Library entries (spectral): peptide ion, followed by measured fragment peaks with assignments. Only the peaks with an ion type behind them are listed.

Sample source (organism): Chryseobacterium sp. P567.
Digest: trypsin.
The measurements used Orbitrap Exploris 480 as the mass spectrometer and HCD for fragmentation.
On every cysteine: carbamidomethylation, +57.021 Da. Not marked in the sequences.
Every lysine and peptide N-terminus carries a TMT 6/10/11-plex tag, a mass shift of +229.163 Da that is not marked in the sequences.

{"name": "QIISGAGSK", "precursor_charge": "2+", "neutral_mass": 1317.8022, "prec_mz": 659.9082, "peaks": [[961.587,49.3,"y8"],[943.547,9.1,"b8"],[915.547,3.9,"a8"],[856.511,8.9,"b7"],[848.503,68.9,"y7"],[830.495,2.2,"y7-H2O"],[799.486,16.4,"b6"],[771.493,4.8,"a6"],[735.420,85.6,"y6"],[728.450,11.7,"b5"],[717.411,4.0,"y6-H2O"],[710.442,2.4,"b5-H2O"],[671.429,22.0,"b4"],[651.397,19.2,"p-NH3^2+"],[650.903,15.4,"p-H2O^2+"],[648.387,37.3,"y5"],[591.366,12.0,"y4"],[584.397,50.5,"b3"],[556.403,8.6,"a3"],[520.329,29.3,"y3"],[471.313,73.1,"b2"],[463.308,10.7,"y2"],[443.318,18.6,"a2"],[376.276,17.8,"y1"],[358.229,100.0,"b1"],[330.234,30.5,"a1"],[230.170,94.9,"tag ion"]]}
Posterior probability: 99%